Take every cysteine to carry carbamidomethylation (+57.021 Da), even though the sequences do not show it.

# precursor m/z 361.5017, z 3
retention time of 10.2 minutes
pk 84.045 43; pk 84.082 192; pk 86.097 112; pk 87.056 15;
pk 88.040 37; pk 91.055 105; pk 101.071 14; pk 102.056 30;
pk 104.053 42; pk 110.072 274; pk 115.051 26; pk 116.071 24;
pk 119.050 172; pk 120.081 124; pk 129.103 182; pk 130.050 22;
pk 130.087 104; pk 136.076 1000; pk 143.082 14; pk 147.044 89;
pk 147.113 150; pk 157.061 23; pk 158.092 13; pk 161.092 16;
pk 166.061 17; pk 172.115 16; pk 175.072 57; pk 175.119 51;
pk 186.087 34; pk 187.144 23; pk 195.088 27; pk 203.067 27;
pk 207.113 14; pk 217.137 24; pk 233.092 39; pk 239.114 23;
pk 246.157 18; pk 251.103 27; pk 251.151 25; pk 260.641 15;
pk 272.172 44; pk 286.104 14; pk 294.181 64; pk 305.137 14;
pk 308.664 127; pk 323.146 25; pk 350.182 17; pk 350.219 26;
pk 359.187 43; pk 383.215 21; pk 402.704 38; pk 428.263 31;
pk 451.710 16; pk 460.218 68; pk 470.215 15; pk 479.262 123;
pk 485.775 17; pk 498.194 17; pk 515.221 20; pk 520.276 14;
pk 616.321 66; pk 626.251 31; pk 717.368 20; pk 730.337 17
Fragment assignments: 147.113 is y1 +K; 294.181 is y2 +F; 479.262 is y4 +GQ; 616.321 is y5 +H; 308.664 is y5^2; 717.368 is y6 +T; 359.187 is y6^2; 402.704 is y7^2 +S; 460.218 is y8^2 +D; 129.103 is y1-H2O; 130.087 is y1-NH3; 350.182 is y6-H2O^2; 251.103 is a2; 158.092 is int(GQ-CO); 175.072 is int(DS-CO); 186.087 is int(GQ); 195.088 is int(HG); 203.067 is int(DS); 239.114 is int(TH); 323.146 is int(HGQ); 470.215 is int(HGQF); 84.045 is Q-NH3 immonium; 84.082 is K-NH3 immonium; 88.040 is D immonium; 101.071 is Q immonium; 110.072 is H immonium; 120.081 is F immonium; 136.076 is Y immonium
Assignment: YDSTHGQFK
P(correct): 0.99
Theoretical neutral mass: 1081.4829 Da | Share of listed intensity explained: 71% | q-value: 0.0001

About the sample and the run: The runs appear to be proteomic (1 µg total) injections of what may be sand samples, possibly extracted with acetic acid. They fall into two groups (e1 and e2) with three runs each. The enzyme used for digestion was trypsin. Fragmentation type: HCD.